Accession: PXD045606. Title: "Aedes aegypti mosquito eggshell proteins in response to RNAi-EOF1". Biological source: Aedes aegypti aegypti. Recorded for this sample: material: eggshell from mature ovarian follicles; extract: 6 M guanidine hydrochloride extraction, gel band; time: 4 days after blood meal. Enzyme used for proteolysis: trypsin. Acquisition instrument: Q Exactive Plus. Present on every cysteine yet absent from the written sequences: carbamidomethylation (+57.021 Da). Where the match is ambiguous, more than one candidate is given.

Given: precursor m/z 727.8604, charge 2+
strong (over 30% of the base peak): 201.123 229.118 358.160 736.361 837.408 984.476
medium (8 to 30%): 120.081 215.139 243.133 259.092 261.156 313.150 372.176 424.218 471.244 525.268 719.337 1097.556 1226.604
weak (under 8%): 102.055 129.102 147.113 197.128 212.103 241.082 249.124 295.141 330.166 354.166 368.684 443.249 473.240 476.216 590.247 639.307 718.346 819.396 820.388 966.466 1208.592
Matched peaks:
mz,ion
147.113,y1
261.156,y2
424.218,y3
525.268,y4
639.307,y5
736.361,y6
368.684,y6^2
837.408,y7
984.476,y8
1097.556,y9
1226.604,y10
229.118,b2
358.160,b3
471.244,b4
129.102,y1-H2O
718.346,y6-H2O
819.396,y7-H2O
820.388,y7-NH3
966.466,y8-H2O
1208.592,y10-H2O
201.123,a2
330.166,a3
443.249,a4
212.103,PN internal
215.139,EL-CO internal
241.082,EE-H2O internal
243.133,EL internal
249.124,FT internal
259.092,EE internal
295.141,TPN-H2O internal
313.150,TPN internal
354.166,EEL-H2O internal
372.176,EEL internal
476.216,PNTY internal
102.055,imm E
120.081,imm F
Likeliest peptide: VEELFTPNTYNK, probability 99%
Modified residues: none
Elemental formula: C66H99N15O22
Theoretical neutral mass: 1453.7089 Da
Error: -1.8 ppm
Share of listed intensity explained: 96%
Stretches of unproven order: V1-E2